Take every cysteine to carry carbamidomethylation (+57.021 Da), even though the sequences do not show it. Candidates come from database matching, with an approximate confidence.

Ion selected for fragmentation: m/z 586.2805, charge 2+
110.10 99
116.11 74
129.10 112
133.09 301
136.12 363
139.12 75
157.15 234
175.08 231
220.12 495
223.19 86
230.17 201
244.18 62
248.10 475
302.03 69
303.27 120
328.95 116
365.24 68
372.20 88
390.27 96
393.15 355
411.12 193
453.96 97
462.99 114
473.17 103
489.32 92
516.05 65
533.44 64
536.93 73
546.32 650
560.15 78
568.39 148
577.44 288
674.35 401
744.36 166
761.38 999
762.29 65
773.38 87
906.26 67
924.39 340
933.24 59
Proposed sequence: CSYSQGSVKR
Probability: 0.99
Other contenders: none
Modifications: only the fixed ones | Precursor mass error: +1.1 ppm | Intensity explained: 80% | Cleavages seen: 7 of 9 | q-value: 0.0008
What each peak is:
ion	m/z
y7	761.38
y5	546.32
a2	220.12
b2	248.10
y6	674.35
immonium Y	136.12
b3-18	393.15
y8	924.39
a1	133.09
p-18(2+)	577.44
y1-18	157.15
y1	175.08
b2-18	230.17
b3	411.12
y7-17	744.36
y2	303.27
y8(2+)	462.99
y8-18(2+)	453.96
y4	489.32
y7-18(2+)	372.20
y7 M+1	762.29

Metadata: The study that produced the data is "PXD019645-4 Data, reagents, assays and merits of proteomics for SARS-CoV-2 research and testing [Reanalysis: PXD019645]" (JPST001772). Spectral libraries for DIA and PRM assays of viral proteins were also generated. The protease here was trypsin. The data come from Orbitrap Fusion Lumos. Low-resolution MS/MS; allow 0.5 m/z on fragment masses.